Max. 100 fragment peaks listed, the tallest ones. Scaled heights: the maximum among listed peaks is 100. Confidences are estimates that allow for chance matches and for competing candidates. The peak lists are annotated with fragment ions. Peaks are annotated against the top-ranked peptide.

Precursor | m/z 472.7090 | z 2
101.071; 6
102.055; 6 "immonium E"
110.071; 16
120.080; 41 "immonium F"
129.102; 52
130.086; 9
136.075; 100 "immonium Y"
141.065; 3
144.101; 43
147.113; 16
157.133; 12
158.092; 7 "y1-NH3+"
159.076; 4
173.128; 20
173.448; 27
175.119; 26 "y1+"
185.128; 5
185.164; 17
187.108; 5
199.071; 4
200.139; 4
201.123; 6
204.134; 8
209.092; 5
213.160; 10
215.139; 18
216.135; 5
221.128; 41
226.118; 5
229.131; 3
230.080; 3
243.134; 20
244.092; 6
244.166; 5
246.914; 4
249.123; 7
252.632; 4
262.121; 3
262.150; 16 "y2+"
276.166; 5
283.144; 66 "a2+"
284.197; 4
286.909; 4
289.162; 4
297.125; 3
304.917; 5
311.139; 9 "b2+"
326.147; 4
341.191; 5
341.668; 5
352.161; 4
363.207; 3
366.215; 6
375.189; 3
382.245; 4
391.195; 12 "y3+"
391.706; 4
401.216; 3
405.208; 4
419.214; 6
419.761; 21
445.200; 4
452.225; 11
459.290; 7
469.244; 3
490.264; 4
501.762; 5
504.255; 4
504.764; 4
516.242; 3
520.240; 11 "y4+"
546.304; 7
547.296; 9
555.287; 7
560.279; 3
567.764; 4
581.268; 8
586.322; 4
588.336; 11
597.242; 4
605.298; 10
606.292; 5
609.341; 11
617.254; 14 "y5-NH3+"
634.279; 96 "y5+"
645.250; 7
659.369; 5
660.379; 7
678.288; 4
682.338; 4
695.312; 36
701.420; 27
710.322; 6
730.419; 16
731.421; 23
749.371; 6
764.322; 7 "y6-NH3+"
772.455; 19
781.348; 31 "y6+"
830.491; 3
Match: YFNEESR (high)
Modifications: none; Elemental formula: C41H57N11O15; Monoisotopic mass: 943.4036 Da; Bond coverage: 6 of 6; Species: Enterocloster hominis

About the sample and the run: Anaerobic cultures treated 4 h with 50 µM urolithin M6 or DMSO; cells pelleted, PBS-washed, sonicated in Tris/NaCl lysis buffer with protease inhibitors; soluble proteins analysed by untargeted LC-MS/MS on an Orbitrap Fusion. Conditions of this sample: material: cell lysate; treatment: vehicle (DMSO); time: 4 h. Proteins were subjected to digestion with trypsin. The mass spectrometer was Orbitrap Fusion.